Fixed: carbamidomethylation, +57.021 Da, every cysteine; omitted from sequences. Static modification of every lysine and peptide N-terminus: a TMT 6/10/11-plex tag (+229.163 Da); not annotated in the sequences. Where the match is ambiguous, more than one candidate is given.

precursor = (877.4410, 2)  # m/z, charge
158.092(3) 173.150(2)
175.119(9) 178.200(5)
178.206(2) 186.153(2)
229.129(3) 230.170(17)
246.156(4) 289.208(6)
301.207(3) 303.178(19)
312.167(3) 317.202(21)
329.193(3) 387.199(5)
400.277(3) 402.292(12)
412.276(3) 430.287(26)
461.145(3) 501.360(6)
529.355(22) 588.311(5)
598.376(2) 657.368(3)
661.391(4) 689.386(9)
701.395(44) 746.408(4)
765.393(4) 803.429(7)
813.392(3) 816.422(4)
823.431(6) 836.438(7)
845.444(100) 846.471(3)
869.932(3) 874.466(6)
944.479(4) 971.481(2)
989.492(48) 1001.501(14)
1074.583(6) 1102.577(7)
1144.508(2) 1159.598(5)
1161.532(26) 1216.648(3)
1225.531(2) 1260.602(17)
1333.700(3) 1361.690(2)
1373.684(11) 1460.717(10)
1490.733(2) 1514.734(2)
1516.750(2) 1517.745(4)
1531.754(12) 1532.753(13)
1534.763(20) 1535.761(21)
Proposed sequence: SLVCGGADIGTTM[Oxidation]AR
Reliability: 0.99
PTMs: oxidation on M13
Formula: C68[13C]4H125N20[15N]O25S2
Calculated monoisotopic mass: 1752.8701 Da
Share of listed intensity explained: 74%
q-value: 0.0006
Protein match: Alpha-aminoadipic semialdehyde dehydrogenase (Aldh7a1, Q9DBF1)
Cleavage: one end was not made by the enzyme
Order not shown by the fragments: none
Peak labels:
- 845.44: p-CH4SO++
- 989.49: b8
- 701.40: y7-CH4SO
- 430.29: b2
- 1161.53: y12-CH4SO
- 529.36: b3
- 317.20: b1
- 230.17: cleaved tag
- 1260.60: y13-CH4SO
- 1001.50: y11-CH4SO
- 402.29: a2
- 1373.68: y14-CH4SO
- 689.39: b4
- 175.12: y1
- 803.43: b6
- 1102.58: b9
- 501.36: a3
- 289.21: a1
- 1074.58: a9
- 874.47: b7
- 1159.60: b10
- 588.31: y6-CH4SO
- 246.16: y2
- 944.48: y10-CH4SO
- 746.41: b5
- 661.39: a4
- 765.39: y7
- 816.42: y8-CH4SO
- 158.09: y1-NH3
- 846.47: a7
- 412.28: b2-H2O
- 1333.70: a12
- 329.19: y3-CH4SO
- 229.13: y2-NH3
- 1361.69: b12
- 1225.53: y12
- 971.48: b8-H2O

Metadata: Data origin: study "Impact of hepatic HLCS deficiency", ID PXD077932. The analysed material came from Mus musculus. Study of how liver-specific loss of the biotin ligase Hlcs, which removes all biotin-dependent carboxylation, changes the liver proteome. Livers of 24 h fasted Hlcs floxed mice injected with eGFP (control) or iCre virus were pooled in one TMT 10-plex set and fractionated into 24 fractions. Experimental condition: run type: fraction series; material: liver; genotype: Hlcs floxed; time: 24 h fasted; tmt mix: eGFP-injected control and iCre-injected Hlcs liver knockout; fraction: 1. Enzyme used for proteolysis: trypsin. Measured on Orbitrap Fusion Lumos (HCD).